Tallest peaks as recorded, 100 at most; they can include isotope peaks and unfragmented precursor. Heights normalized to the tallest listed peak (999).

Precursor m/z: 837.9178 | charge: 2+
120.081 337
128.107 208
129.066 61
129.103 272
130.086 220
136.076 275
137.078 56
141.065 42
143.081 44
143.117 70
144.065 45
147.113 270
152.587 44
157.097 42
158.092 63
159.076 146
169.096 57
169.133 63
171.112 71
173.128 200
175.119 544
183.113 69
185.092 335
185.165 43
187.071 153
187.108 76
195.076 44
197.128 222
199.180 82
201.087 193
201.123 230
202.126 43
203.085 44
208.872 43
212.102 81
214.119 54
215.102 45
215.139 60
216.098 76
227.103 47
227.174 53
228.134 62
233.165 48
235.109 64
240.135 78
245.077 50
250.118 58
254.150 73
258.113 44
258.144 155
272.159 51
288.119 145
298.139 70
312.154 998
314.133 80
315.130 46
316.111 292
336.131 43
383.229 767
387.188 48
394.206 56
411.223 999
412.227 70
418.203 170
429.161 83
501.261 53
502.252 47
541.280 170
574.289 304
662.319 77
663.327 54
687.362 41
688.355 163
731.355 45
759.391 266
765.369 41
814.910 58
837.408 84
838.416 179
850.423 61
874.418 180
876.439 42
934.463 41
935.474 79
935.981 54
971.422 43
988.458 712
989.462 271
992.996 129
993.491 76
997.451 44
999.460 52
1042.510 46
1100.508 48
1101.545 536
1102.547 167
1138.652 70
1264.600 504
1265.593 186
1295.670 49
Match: (+26.02)-LGDVYINDAFGTAHR (0.90)
Error: +2.9 ppm
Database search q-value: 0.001
Organism: Taeniopygia guttata
Observed mass: 1673.821 Da
Fragment ions:
  411.22 b4
  312.15 b3
  383.23 a4
  988.46 y9
  175.12 y1
  1101.55 y10
  1264.60 y11
  120.08 imm F
  574.29 b5
  136.08 imm Y
  989.46 y9 13C
  759.39 y7
  197.13 b2
  1265.59 y11 13C
  874.42 y8
  541.28 y5
  1102.55 y10 13C
  688.36 y6
  187.07 int. DA
  159.08 int. GT
  187.11 int. DV-CO
  412.23 b4 13C
  158.09 y1-NH3
  169.13 a2
  228.13 int. IN
  137.08 imm Y 13C
  731.36 y13-NH3 2+
  215.10 int. DV
  971.42 y9-NH3
  141.07 int. GT-H2O
  687.36 b6

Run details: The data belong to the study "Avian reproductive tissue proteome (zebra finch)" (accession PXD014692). Species: Taeniopygia guttata. The study characterises the germline-restricted chromosome (GRC) of the zebra finch and tests whether GRC-linked gene paralogs are translated. Testes from seven males and ovaries from two females were analysed by gel-fractionated shotgun proteomics, searching for peptides specific to GRC-linked versus autosomal paralogs. Recorded for this sample: run type: fraction series; extract: RIPA buffer protein extract, SDS-PAGE in-gel tryptic digest. Digestion protease: trypsin. Run on Q Exactive, fragmented with HCD.